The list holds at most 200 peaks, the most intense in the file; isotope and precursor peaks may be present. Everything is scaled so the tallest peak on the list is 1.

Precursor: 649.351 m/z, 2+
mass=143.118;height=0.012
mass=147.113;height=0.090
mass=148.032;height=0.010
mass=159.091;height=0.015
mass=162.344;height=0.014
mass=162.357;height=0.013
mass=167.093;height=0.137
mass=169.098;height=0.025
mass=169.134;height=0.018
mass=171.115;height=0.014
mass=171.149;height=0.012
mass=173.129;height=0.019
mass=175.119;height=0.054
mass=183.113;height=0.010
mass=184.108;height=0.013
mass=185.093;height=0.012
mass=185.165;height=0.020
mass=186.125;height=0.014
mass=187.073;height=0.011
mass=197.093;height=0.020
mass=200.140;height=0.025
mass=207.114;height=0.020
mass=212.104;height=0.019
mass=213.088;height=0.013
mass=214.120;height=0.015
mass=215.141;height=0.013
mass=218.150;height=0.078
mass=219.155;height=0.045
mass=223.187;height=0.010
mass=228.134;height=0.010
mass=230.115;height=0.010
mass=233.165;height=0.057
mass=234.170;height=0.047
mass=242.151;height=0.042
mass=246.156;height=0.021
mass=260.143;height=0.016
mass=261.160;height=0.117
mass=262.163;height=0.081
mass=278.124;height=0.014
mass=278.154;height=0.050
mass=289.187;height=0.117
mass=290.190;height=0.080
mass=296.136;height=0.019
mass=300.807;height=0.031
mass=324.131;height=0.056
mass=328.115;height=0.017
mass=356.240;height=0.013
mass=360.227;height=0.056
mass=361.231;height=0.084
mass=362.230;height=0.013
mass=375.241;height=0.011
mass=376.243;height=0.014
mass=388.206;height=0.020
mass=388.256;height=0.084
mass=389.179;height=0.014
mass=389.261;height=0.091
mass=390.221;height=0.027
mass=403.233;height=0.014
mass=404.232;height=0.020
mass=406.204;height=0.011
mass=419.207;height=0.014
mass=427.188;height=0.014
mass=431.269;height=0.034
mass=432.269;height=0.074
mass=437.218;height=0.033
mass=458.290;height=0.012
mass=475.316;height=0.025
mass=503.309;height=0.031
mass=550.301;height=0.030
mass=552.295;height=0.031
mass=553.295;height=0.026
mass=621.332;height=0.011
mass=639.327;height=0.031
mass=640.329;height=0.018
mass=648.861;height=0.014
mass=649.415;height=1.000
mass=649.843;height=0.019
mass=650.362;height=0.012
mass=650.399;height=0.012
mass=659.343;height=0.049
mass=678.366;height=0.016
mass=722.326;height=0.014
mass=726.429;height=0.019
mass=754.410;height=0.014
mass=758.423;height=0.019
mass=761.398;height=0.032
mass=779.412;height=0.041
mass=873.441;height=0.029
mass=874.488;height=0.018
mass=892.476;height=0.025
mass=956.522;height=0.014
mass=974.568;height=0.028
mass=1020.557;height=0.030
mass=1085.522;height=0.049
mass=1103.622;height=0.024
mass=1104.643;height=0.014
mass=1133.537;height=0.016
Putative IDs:
1) H[Carbamidomethyl]EIIQTLQMK (85%)
PTMs: carbamidomethylation on H1
Calculated mass: 1296.6860 Da
Organism: Rattus norvegicus
What each peak is: y1 (147.113); a1 (167.093); y2-H2O (260.143); y2 (278.154); a2 (296.136); b2 (324.131); y3-H2O (388.206); y3-NH3 (389.179); b3-H2O (419.207); b3 (437.218); b4 (550.301); a5 (650.362); b5 (678.366); b6-H2O (761.398); b6 (779.412); b7-H2O (874.488); b7 (892.476); y8 (974.568); b8 (1020.557); y9 (1103.622)

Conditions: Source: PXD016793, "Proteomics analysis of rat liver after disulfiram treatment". The specimen is from Rattus norvegicus. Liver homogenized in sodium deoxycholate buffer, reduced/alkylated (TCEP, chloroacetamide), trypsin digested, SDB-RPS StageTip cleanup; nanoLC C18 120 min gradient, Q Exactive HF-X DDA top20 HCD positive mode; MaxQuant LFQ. Peptides were produced with trypsin as the protease. The peptide ions were fragmented by HCD.